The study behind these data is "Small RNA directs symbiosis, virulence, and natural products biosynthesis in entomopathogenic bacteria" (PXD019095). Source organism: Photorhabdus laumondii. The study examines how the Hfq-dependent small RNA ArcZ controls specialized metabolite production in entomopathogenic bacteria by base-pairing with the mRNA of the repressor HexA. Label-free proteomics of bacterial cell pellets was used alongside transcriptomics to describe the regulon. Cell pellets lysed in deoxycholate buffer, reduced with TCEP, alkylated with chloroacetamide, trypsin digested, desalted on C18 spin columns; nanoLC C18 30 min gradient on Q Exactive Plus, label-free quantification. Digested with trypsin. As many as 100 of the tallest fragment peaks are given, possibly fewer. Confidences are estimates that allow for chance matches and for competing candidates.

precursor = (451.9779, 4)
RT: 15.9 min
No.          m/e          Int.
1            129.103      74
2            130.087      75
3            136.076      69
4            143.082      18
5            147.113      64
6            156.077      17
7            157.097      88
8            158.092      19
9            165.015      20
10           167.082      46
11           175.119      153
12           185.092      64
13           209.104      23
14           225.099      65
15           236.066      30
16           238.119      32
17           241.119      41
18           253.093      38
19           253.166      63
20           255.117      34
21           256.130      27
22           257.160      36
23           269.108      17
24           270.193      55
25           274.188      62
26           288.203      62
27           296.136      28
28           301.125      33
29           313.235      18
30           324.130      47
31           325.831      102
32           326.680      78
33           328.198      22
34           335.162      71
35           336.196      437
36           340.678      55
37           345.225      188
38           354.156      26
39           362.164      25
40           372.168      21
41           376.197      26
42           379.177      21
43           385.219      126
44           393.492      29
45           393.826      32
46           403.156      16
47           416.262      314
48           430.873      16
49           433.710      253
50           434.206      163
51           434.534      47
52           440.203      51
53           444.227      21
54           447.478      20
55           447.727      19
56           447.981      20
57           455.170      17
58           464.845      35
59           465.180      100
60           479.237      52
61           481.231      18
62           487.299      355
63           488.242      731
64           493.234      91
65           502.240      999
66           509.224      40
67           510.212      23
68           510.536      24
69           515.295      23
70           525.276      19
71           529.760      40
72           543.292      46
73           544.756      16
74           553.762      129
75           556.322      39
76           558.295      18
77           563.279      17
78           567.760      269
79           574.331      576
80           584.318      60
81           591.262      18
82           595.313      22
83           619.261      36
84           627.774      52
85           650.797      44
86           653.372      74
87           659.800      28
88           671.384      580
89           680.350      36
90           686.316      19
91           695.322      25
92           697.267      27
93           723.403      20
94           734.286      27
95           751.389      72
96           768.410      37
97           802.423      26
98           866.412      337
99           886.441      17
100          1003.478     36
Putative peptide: LRN[+0.9840]GTHADHMPSAAAVR
Estimated probability: 98%
Modified residues: deamidation on N3 | Elemental formula: C74H121N27O24S | Intensity explained: 72% | Bond coverage: 14 of 16 | Protein match: Killer protein of pyocin s3 (GPY51_13220, A0A6L9JLV3) | Protein positions: 439-455 | Organism: Photorhabdus laumondii | Stretches of unproven order: L1-R2, G4-T5
Annotation: b9++ 502.240, y7 671.384, y6 574.331, y7++ 336.196, y5 487.299, b8 866.412, y4 416.262, b10++ 567.760, b8++ 433.710, y3 345.225, b8++ isotope 434.206, y1 175.119, b3 385.219, b9-H2O++ 493.234, internal-PS-CO 157.097, y7-H2O 653.372, b7 751.389, b9+++ 335.162, internal-DH-CO 225.099, internal-PS 185.092, b2-NH3 253.166, y2 274.188, b2 270.193, b6++ 340.678, b12+++ 440.203, internal-HAD 324.130, internal-PS-H2O 167.082, b5 543.292, b12-H2O++ 650.797, y6-H2O 556.322, internal-DH 253.093, b6 680.350, b9 1003.478, y2-NH3 257.160, internal-PSA-H2O 238.119, internal-GTH 296.136, b12++ 659.800, internal-PSA 256.130, y8 802.423, b7++ 376.197, b13++ 695.322, internal-HA 209.104, a5 515.295, y3-NH3 328.198, precursor-H2O++++ 2nd isotope 447.981, precursor-H2O++++ 447.478, b13-H2O++ 686.316, y1-NH3 158.092, precursor-H2O++++ isotope 447.727, b5-H2O 525.276, internal-AA 143.082, y11++ 563.279, internal-HM 269.108, internal-ADHM 455.170